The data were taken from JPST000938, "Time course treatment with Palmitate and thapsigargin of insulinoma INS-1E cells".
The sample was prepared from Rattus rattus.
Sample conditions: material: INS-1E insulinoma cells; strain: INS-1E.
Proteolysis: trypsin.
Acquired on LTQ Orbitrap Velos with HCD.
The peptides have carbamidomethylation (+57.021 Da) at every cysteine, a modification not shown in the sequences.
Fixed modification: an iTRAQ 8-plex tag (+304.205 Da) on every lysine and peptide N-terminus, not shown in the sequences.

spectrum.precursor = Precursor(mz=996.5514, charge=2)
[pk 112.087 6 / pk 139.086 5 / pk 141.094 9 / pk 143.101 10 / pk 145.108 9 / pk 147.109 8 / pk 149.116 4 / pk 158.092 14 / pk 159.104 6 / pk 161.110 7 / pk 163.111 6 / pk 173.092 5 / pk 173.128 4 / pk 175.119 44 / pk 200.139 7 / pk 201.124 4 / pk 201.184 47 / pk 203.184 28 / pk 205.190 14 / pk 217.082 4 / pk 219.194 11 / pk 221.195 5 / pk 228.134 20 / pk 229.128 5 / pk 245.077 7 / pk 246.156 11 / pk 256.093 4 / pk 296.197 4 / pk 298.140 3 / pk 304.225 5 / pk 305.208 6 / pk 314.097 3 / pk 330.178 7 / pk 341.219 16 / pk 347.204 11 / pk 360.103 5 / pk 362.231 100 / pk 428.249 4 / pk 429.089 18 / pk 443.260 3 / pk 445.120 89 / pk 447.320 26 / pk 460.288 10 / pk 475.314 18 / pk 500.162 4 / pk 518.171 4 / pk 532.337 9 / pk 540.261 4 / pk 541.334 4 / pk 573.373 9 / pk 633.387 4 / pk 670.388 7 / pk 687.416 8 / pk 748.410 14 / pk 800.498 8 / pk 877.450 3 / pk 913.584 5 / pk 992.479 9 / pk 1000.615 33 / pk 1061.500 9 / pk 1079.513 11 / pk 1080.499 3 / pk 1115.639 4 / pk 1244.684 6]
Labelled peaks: 175.119 (y1 +R), 246.156 (y2 +A), 347.204 (y3 +T), 460.288 (y4 +L), 573.373 (y5 +L), 687.416 (y6 +N), 800.498 (y7 +L), 913.584 (y8 +I), 1000.615 (y9 +S), 1115.639 (y10 +D), 1244.684 (y11 +E), 362.231 (b1 +G), 475.314 (b2 +L), 532.337 (b3 +G), 633.387 (b4 +T), 748.410 (b5 +D), 877.450 (b6 +E), 992.479 (b7 +D), 1079.513 (b8 +S), 158.092 (y1-NH3), 229.128 (y2-NH3), 330.178 (y3-NH3), 443.260 (y4-NH3), 670.388 (y6-NH3), 1061.500 (b8-H2O), 447.320 (a2), 173.092 (internal TA), 173.128 (internal SI-CO), 200.139 (internal LN-CO), 201.124 (internal SI), 217.082 (internal TD), 228.134 (internal LN), 245.077 (internal DE), 341.219 (internal ILN), 360.103 (internal DED), 428.249 (internal SILN), 112.087 (immonium R-NH3), 305.208 (tag ion), 1080.499 (b8+i)
Assignment: GLGTDEDSILNLLTAR
Conf.: very high
Precursor mass error: +2.0 ppm; Matched intensity: 61%; Bond coverage: 15 of 15; Protein match: Annexin A5 (Anxa5, P14668)